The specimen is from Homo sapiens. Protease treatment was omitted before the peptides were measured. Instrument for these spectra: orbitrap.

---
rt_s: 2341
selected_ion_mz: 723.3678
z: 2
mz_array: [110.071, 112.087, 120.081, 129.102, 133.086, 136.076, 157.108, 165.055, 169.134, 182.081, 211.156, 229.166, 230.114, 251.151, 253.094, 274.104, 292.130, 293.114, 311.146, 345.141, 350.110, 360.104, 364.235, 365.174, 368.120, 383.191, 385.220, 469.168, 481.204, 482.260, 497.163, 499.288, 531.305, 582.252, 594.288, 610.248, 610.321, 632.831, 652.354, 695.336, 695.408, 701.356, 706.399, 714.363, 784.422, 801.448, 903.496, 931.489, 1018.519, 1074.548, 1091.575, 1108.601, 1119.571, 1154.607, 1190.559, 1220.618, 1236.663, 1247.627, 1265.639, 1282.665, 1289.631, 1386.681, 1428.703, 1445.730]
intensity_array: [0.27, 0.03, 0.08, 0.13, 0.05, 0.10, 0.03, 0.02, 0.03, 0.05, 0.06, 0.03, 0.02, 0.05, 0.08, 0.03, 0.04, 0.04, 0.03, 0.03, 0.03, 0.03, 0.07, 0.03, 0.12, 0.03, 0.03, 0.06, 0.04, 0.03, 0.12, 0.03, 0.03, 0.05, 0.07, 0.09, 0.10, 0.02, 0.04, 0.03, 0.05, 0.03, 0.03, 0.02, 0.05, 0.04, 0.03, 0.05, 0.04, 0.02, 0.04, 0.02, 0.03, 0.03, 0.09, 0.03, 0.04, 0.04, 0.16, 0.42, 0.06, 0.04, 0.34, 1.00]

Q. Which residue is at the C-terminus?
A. Tyrosine, Y.

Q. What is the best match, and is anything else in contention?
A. RVFQNRFSTQY (0.99)

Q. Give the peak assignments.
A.
ion	m/z
imm(R-NH3)	112.087
imm(F)	120.081
imm(Y)	136.076
y1+	182.081
y2-H2O+	292.130
y2-NH3+	293.114
b4+	531.305
b10++	632.831
parent-H2O++	714.363
b6-NH3+	784.422
b6+	801.448
b7-NH3+	931.489
b8-NH3+	1018.519
b9-NH3+	1119.571
y9+	1190.559
b10-NH3+	1247.627
y10+	1289.631
parent+	1445.730

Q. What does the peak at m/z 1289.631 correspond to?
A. m/z 1289.631 corresponds to y10+, i.e. the last 10 residues (VFQNRFSTQY), charge 1+.

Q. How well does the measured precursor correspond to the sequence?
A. The m/z should be 723.3678 in theory, so the error is -0.1 ppm.

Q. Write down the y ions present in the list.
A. y1, y9 and y10.